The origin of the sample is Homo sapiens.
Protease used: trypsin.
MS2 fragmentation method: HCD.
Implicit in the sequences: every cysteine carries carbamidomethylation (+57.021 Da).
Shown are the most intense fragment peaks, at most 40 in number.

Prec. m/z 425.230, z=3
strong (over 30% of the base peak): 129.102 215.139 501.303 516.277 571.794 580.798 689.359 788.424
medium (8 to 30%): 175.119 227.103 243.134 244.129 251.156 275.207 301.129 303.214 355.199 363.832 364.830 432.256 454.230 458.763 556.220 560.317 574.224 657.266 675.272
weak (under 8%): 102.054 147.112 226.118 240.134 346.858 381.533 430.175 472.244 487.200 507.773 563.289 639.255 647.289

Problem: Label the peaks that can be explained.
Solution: 175.12 [y1], 303.21 [y2], 432.26 [y3], 560.32 [y4], 689.36 [y5], 788.42 [y6], 458.76 [y7^2+], 516.28 [y8^2+], 580.80 [y9^2+], 243.13 [b2], 571.79 [y9-H2O^2+], 215.14 [a2], 244.13 [internal-DK], 472.24 [internal-EDKV], 102.05 [immonium E]

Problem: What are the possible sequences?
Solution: LEDKVEQEKR [near certain]

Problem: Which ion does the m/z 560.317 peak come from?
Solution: m/z 560.317 is due to y4, that is, the last 4 residues (QEKR), charge 1+.